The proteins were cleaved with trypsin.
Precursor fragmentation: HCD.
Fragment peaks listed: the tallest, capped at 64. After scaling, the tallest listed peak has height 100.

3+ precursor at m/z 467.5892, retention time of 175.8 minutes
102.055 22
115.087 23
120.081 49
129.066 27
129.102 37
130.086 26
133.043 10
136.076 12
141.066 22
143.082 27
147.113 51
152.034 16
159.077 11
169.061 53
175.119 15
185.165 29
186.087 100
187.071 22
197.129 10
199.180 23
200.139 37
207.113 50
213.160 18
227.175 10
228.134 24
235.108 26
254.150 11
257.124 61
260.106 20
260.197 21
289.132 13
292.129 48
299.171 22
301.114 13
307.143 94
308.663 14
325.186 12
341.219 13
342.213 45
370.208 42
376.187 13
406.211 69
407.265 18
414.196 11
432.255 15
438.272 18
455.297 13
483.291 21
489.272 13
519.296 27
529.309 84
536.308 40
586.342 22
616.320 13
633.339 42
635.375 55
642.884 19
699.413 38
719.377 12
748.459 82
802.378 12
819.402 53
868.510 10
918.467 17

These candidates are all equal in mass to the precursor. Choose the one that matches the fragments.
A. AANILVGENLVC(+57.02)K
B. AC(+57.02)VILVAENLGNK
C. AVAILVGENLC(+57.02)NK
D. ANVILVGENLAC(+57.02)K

A fits best.

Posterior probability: 0.99
Fragment matches: 102.055 (immonium E); 115.087 (a2); 129.102 (y1-H2O); 130.086 (y1-NH3); 133.043 (immonium C(cam)); 143.082 (b2); 147.113 (y1); 257.124 (b3); 289.132 (y2-H2O); 299.171 (int ANI); 301.114 (int GEN); 307.143 (y2); 308.663 (y5-NH3^2); 341.219 (int NIL); 342.213 (a4); 370.208 (b4); 406.211 (y3); 414.196 (int GENL); 455.297 (a5); 483.291 (b5); 519.296 (y4); 633.339 (y5); 802.378 (y7-NH3); 819.402 (y7); 918.467 (y8)